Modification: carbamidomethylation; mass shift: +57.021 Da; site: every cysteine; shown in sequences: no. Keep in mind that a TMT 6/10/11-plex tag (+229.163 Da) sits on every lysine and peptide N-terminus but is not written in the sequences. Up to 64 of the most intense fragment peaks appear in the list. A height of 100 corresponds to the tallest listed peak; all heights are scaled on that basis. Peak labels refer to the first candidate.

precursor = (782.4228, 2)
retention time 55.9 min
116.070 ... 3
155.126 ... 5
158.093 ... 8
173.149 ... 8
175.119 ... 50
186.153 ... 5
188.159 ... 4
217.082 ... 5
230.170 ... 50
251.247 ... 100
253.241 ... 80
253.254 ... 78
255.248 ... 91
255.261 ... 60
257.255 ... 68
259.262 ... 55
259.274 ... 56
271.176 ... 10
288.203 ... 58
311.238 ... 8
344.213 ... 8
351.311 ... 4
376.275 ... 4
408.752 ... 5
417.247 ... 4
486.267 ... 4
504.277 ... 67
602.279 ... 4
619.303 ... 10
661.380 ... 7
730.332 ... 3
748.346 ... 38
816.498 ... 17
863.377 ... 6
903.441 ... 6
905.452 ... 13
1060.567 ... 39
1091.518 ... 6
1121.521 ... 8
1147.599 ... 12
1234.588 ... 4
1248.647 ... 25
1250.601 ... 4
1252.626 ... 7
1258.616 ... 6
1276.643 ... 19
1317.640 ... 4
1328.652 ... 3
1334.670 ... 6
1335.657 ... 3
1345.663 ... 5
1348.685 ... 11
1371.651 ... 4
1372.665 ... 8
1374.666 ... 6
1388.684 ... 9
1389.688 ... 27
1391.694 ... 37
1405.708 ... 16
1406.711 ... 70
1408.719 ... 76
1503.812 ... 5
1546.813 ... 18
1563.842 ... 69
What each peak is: y1 (175.119), y2 (288.203), y3 (417.247), y4 (504.277), y5 (619.303), y6 (748.346), y7 (863.377), b1 (344.213), b3 (816.498), b5 (1060.567), b6 (1147.599), b7 (1276.643), y1-NH3 (158.093), y2-NH3 (271.176), y4-H2O (486.267), y5-NH3 (602.279), y6-H2O (730.332), a7 (1248.647), parent (1563.842), cleaved tag (230.170)
Proposed peptide: NKDEDSELR
Reliability: 0.99
Other candidates: none found
Mods: only the fixed ones
Precursor mass error: +0.3 ppm
Backbone bonds with an ion: 8 of 8
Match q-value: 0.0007
Precursor neutral mass: 1562.831 Da

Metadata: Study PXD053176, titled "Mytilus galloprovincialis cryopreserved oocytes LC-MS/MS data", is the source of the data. Derived from Mytilus galloprovincialis. The study tests how two cryoprotectants, dimethyl sulfoxide and ethylene glycol, affect Mediterranean mussel oocytes, either alone with flash freezing or followed by monitored slow freezing, against seawater controls. Oocytes from four females were split into five treatments. The 20 samples were TMT-labelled and pooled, so each run holds a mix of conditions. Sample details: material: oocytes; multiplexed conditions: seawater control, DMSO 1.5 M, ethylene glycol 1.5 M, each cryoprotectant with flash freezing or monitored slow freezing; fraction: 1. The peptides come from proteins digested with trypsin. The instrument in this experiment was LTQ Orbitrap Elite.